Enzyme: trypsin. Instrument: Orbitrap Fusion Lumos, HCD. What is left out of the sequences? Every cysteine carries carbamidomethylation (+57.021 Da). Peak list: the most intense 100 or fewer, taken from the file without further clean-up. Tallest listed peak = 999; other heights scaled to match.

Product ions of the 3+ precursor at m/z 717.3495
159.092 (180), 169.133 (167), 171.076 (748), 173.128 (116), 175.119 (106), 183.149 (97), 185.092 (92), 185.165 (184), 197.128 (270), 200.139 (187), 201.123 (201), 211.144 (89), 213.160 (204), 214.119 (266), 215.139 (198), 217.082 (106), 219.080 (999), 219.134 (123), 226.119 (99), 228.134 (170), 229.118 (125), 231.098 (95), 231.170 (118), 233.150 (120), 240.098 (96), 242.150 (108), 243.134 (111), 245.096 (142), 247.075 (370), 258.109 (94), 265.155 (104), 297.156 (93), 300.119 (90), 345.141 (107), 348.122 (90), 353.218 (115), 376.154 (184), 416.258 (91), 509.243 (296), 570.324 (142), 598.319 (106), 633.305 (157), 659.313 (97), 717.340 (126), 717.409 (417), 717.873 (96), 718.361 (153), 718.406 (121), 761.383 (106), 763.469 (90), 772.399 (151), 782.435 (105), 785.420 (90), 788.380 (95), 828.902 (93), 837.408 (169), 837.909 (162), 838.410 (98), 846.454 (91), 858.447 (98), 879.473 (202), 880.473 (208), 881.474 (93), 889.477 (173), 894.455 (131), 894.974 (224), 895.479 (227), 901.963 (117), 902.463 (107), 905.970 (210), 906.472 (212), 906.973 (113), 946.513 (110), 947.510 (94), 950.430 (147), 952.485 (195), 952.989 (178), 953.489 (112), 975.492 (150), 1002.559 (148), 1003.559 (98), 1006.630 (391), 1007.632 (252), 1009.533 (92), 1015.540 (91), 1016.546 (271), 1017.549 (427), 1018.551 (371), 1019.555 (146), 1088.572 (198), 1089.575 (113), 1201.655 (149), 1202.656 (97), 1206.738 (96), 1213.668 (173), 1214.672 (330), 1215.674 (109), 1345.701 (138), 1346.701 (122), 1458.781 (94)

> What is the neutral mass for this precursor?
Taking the proton mass 1.00728 off the m/z and then multiplying by 3 gives 2149.027 Da.

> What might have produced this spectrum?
{"DMTSEQLDDILKYHTEIV": "99%"}

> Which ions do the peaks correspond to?
  213.16 y2-H2O
  219.08 a2
  231.17 y2
  247.08 b2
  345.14 internal SEQ
  348.12 b3
  598.32 y5
  761.38 y6
  858.45 y14^2
  889.48 y7
  901.96 y15^2
  902.46 y15^2 13C
  952.49 y16^2
  952.99 y16^2 13C
  953.49 y16^2 13C2
  1002.56 y8
  1003.56 y8 13C
  1345.70 y11
  1346.70 y11 13C
  1458.78 y12

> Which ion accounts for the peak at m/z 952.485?
The signal at m/z 952.485 is annotated y16^2: the last 16 residues (TSEQLDDILKYHTEIV), charge 2+.

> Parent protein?
Sodium/potassium-transporting ATPase subunit alpha-1 (ATP1A1, P05023), residues 672 to 689.